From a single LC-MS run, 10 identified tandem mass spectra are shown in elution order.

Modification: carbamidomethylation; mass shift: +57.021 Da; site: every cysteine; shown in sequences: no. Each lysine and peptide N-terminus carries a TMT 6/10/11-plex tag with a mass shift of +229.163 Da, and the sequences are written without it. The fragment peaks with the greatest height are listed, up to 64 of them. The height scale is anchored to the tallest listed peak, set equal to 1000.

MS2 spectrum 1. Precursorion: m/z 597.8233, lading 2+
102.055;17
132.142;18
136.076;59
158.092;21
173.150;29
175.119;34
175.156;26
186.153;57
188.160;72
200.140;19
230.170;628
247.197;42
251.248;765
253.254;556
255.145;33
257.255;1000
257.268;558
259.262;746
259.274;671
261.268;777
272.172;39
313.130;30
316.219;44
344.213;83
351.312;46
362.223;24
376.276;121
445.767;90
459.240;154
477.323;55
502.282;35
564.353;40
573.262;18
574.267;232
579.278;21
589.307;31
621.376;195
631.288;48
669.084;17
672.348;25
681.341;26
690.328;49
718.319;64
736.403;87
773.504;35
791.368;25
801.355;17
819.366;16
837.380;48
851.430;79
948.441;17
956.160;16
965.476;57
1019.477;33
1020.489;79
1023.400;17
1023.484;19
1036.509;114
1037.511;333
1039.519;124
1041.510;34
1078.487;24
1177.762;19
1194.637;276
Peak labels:
376.276,y1 +K
477.323,y2 +T
564.353,y3 +S
621.376,y4 +G
736.403,y5 +D
851.430,y6 +D
344.213,b1 +N
459.240,b2 +D
574.267,b3 +D
631.288,b4 +G
718.319,b5 +S
819.366,b6 +T
801.355,b6-18
316.219,a1
690.328,a5
791.368,a6
589.307,precursor-17^2
1194.637,precursor
230.170,cleaved tag
ID: NDDGSTK 90%
Source protein: Tesmin/TSO1-like CXC domain-containing protein (MGAL_10B019043, A0A8B6FDS5); Measured neutral mass: 1193.632 Da; Order taken from the database: none

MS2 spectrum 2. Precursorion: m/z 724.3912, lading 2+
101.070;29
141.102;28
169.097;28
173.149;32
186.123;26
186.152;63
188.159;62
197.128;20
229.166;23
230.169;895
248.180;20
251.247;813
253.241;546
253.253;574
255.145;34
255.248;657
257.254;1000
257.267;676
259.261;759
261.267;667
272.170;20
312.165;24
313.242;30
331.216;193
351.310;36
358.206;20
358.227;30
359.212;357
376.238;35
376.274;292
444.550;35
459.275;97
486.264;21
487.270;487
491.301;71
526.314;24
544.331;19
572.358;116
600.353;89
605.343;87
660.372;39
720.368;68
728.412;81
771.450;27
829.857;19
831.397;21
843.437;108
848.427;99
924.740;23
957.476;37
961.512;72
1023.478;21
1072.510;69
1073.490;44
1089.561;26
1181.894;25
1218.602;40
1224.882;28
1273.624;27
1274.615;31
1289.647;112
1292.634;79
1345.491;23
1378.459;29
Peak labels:
376.274,y1 +K
491.301,y2 +D
605.343,y3 +N
720.368,y4 +D
848.427,y5 +Q
961.512,y6 +I
1089.561,y7 +Q
359.212,b1 +E
487.270,b2 +Q
600.353,b3 +I
728.412,b4 +Q
843.437,b5 +D
957.476,b6 +N
1072.510,b7 +D
831.397,y5-17
331.216,a1
459.275,a2
572.358,a3
101.070,imm. Q
230.169,cleaved tag
ID: EQIQDNDK 99%
Measured neutral mass: 1446.768 Da; Order taken from the database: none

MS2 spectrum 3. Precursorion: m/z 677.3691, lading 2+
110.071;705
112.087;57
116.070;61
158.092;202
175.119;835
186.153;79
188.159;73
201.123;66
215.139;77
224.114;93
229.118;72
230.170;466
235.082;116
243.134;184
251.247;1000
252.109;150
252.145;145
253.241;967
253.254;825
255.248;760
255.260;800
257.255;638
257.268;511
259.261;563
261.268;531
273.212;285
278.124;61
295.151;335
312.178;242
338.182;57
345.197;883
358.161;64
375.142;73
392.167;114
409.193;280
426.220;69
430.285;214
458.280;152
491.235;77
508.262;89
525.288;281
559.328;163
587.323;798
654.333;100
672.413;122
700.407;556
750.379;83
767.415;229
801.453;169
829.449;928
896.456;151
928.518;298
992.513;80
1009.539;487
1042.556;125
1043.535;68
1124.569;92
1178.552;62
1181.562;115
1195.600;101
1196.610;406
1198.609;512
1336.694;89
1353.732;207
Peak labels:
175.119,y1 +R
312.178,y2 +H
426.220,y3 +N
525.288,y4 +V
654.333,y5 +E
767.415,y6 +L
896.456,y7 +E
1009.539,y8 +I
345.197,b1 +D
458.280,b2 +I
587.323,b3 +E
700.407,b4 +L
829.449,b5 +E
928.518,b6 +V
1042.556,b7 +N
158.092,y1-17
295.151,y2-17
409.193,y3-17
508.262,y4-17
992.513,y8-17
430.285,a2
559.328,a3
672.413,a4
801.453,a5
1353.732,precursor
201.123,internal EV-28
215.139,internal IE-28
224.114,internal NH-28
229.118,internal EV
243.134,internal IE
252.109,internal NH
110.071,imm. H
112.087,imm. R-17
230.170,cleaved tag
ID: DIELEVNHR 99%
Source protein: VWFD domain-containing protein (MGAL_10B092382A, A0A8B6HNF8); Measured neutral mass: 1352.724 Da; Order taken from the database: none

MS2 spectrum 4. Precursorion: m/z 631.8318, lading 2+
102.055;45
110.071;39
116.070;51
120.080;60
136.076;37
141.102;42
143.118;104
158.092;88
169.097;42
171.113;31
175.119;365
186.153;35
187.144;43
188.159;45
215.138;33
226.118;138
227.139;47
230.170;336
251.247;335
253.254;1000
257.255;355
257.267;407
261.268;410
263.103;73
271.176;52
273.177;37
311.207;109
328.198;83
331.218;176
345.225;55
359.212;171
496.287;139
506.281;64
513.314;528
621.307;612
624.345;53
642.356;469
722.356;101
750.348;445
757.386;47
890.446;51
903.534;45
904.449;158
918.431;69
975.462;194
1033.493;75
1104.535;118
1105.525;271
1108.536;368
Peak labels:
175.119,y1 +R
345.225,y3 +GI
513.314,y5 +PA
642.356,y6 +E
757.386,y7 +D
904.449,y8 +F
359.212,b1 +E
506.281,b2 +F
621.307,b3 +D
750.348,b4 +E
918.431,b6 +PA
975.462,b7 +G
158.092,y1-17
271.176,y2-17
328.198,y3-17
496.287,y5-17
624.345,y6-18
331.218,a1
722.356,a4
890.446,a6
141.102,internal PA-28
143.118,internal GI-28
169.097,internal PA
171.113,internal GI
226.118,internal PAG
263.103,internal FD
102.055,imm. E
120.080,imm. F
230.170,cleaved tag
ID: EFDEPAGIR 99%
Source protein: Di19 zinc-binding domain-containing protein (MGAL_10B076965, A0A8B6D2B7); Measured neutral mass: 1261.649 Da; Order taken from the database: P5-A6

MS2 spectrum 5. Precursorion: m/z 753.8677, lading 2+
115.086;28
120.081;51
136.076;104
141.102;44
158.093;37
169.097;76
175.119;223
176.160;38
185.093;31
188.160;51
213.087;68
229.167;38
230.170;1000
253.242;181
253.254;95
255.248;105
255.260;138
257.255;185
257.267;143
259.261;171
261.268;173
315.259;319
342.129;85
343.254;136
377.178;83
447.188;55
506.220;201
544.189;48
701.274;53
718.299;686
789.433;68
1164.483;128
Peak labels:
175.119,y1 +R
377.178,y3 +SD
506.220,y4 +E
718.299,y6 +PD
1164.483,y10
343.254,b1 +I
789.433,b5
158.093,y1-17
701.274,y6-17
315.259,a1
141.102,internal PA-28
169.097,internal PA
185.093,internal DP-28
213.087,internal DP
342.129,internal PDE
447.188,internal PAYD
544.189,internal PDESD
136.076,imm. Y
230.170,cleaved tag
ID: IPAYDPDESDR 99%
Source protein: Cadherin EGF LAG seven-pass G-type receptor 1 (MGAL_10B058960, A0A8B6F1B6); Measured neutral mass: 1505.721 Da; Order taken from the database: P2-D5, P6-D7, S9-D10

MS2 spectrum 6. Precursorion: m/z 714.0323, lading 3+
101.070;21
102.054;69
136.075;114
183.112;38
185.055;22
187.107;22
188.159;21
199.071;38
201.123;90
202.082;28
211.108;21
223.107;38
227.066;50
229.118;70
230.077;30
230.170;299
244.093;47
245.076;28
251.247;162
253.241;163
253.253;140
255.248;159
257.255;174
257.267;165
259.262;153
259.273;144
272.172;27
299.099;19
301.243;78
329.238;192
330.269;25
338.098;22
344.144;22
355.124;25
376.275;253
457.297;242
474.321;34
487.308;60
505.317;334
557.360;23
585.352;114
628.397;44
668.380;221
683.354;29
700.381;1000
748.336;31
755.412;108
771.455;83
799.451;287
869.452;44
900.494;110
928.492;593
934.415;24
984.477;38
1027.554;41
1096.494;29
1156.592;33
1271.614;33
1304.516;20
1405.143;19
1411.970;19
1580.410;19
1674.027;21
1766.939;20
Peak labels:
376.275,y1 +K
505.317,y2 +E
668.380,y3 +Y
755.412,y4 +S
869.452,y5 +N
984.477,y6 +D
329.238,b1 +V
457.297,b2 +Q
585.352,b3 +Q
700.381,b4 +D
799.451,b5 +V
928.492,b6 +E
1027.554,b7 +V
1156.592,b8 +E
487.308,y2-18
1096.494,y7-17
683.354,b4-17
301.243,a1
557.360,a3
771.455,a5
900.494,a6
201.123,internal VE-28
202.082,internal NS
211.108,internal VE-18
227.066,internal ED-18
229.118,internal VE
230.077,internal DN
244.093,internal QD
245.076,internal ED
344.144,internal DVE
101.070,imm. Q
102.054,imm. E
136.075,imm. Y
230.170,cleaved tag
ID: VQQDVEVEDNSYEK 99%
Source protein: U3 small nucleolar RNA-associated protein 19 (MGAL_10B074405, A0A8B6CMH0); Measured neutral mass: 2139.075 Da; Order taken from the database: none

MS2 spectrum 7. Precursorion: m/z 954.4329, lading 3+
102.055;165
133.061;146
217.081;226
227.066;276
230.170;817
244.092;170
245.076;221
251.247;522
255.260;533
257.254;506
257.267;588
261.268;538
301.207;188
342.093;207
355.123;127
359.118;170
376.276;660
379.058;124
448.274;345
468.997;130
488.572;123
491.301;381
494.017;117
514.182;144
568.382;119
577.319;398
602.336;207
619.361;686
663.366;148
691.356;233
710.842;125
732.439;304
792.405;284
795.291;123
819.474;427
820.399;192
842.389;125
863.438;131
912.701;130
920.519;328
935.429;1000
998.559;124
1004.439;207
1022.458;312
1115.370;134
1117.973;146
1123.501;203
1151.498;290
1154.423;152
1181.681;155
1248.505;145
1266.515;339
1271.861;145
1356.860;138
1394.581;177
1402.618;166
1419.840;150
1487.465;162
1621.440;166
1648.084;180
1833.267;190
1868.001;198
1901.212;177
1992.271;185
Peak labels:
376.276,y1 +K
491.301,y2 +D
619.361,y3 +Q
732.439,y4 +I
819.474,y5 +S
920.519,y6 +T
301.207,b1 +A
448.274,b2 +F
577.319,b3 +E
691.356,b4 +N
820.399,b5 +E
935.429,b6 +D
1022.458,b7 +S
1151.498,b8 +E
1266.515,b9 +D
1394.581,b10 +Q
602.336,y3-17
1004.439,b7-18
1248.505,b9-18
663.366,a4
792.405,a5
1123.501,a8
217.081,internal SE
227.066,internal ED-18
244.092,internal EN
245.076,internal ED
359.118,internal NED
102.055,imm. E
230.170,cleaved tag
ID: AFENEDSEDQDETDSTSIQDK 99%
Measured neutral mass: 2860.277 Da; Order taken from the database: D11-S15

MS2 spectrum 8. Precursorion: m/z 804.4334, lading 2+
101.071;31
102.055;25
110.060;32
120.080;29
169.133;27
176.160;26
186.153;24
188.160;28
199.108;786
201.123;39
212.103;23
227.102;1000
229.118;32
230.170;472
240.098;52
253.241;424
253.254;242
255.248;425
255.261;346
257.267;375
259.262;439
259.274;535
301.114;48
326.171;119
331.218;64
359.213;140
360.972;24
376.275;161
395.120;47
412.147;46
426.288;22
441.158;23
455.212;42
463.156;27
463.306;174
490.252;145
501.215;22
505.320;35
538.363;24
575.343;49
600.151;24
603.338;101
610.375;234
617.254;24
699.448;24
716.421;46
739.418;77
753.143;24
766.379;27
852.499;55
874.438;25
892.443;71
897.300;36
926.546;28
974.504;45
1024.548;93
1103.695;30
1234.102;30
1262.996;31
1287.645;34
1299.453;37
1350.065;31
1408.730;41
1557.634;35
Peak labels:
376.275,y1 +K
505.320,y2 +E
892.443,y5 +EEE
359.213,b1 +E
490.252,b2 +M
603.338,b3 +L
716.421,b4 +I
974.504,b6 +EE
874.438,y5-18
331.218,a1
575.343,a3
102.055,imm. E
230.170,cleaved tag
ID: EMLIEEEEK 90%
Source protein: Mitochondrial proton/calcium exchanger protein (MGAL_10B055056, A0A8B6GYG8); Measured neutral mass: 1606.852 Da; Order taken from the database: none

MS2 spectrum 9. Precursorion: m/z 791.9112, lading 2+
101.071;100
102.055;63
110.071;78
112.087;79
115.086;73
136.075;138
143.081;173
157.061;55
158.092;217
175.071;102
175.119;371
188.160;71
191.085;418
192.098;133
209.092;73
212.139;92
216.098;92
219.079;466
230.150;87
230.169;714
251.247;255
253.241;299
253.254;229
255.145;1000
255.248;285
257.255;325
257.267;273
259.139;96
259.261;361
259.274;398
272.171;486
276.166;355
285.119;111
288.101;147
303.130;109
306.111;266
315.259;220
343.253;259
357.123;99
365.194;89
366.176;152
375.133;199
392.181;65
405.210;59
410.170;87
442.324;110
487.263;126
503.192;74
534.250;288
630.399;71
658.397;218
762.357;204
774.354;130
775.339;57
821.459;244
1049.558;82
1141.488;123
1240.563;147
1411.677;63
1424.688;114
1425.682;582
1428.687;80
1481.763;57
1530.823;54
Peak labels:
175.119,y1 +R
276.166,y2 +T
405.210,y3 +E
534.250,y4 +E
762.357,y6 +LD
1141.488,y9 +SEY
1240.563,y10 +V
343.253,b1 +L
442.324,b2 +V
658.397,b4 +SE
821.459,b5 +Y
1049.558,b7 +LD
158.092,y1-17
259.139,y2-17
315.259,a1
630.399,a4
392.181,internal YLD
102.055,imm. E
112.087,imm. R-17
136.075,imm. Y
230.169,cleaved tag
ID: LVSEYLDEETR 99%
Source protein: Uncharacterized protein (MGAL_10B009836, A0A8B6HPA3); Measured neutral mass: 1581.808 Da; Order taken from the database: S3-E4, L6-D7

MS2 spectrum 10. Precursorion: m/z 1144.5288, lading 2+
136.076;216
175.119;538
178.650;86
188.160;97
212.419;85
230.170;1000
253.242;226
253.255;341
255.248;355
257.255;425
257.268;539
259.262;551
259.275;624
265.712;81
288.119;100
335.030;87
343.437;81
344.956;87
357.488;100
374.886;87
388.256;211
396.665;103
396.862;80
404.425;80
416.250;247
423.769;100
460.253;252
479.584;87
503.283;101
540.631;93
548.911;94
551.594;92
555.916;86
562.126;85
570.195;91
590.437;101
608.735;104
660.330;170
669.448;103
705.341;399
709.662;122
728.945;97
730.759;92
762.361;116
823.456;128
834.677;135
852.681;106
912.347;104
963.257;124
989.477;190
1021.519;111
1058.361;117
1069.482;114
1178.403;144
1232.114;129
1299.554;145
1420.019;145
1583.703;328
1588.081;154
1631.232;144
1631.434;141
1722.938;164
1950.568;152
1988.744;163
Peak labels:
175.119,y1 +R
460.253,y4 +AVD
660.330,y6 +AE
989.477,y9 +LSE
1583.703,y15
416.250,b1 +W
503.283,b2 +S
705.341,b4 +SD
762.361,b5 +G
1299.554,b10
388.256,a1
288.119,internal SEA
136.076,imm. Y
230.170,cleaved tag
ID: WSSDGTGSYELSEAEAVDR 90%
Measured neutral mass: 2287.043 Da; Order taken from the database: S3-D4, T6-E10, L11-E13, A14-E15, A16-D18

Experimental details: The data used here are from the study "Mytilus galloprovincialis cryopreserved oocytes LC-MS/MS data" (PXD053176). Taxonomy: Mytilus galloprovincialis. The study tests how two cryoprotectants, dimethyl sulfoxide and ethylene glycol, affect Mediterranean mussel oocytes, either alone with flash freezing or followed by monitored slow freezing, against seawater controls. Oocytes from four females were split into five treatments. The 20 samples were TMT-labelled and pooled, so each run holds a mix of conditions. Recorded for this sample: material: oocytes; multiplexed conditions: seawater control, DMSO 1.5 M, ethylene glycol 1.5 M, each cryoprotectant with flash freezing or monitored slow freezing; fraction: 1. The proteins had been digested by trypsin. Instrument: LTQ Orbitrap Elite.